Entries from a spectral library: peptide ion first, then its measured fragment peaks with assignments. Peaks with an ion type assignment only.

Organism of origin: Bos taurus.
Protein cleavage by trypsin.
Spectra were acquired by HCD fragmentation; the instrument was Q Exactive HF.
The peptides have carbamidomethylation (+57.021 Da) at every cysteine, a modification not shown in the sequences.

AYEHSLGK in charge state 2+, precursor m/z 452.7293
[
110.071	389 imm H
129.102	346 y_1-H2O
130.085	100 y_1-NH3
136.076	544 imm Y
147.113	171 y_1
186.124	89 y_2-H2O
204.134	268 y_2
207.113	999 a_2
225.099	139 int. HS
235.107	247 b_2
267.108	166 int. EH
271.160	100 y_5++
317.217	121 y_3
326.672	103 y_6-H2O++
336.130	128 int. EHS-H2O
354.138	134 int. EHS
404.250	305 y_4
417.208	237 y_7++
443.716	84 parent-H2O++
541.307	393 y_5
588.239	69 b_5
652.337	236 y_6-H2O
670.349	465 y_6
833.422	136 y_7
]
Chance of being right: 99%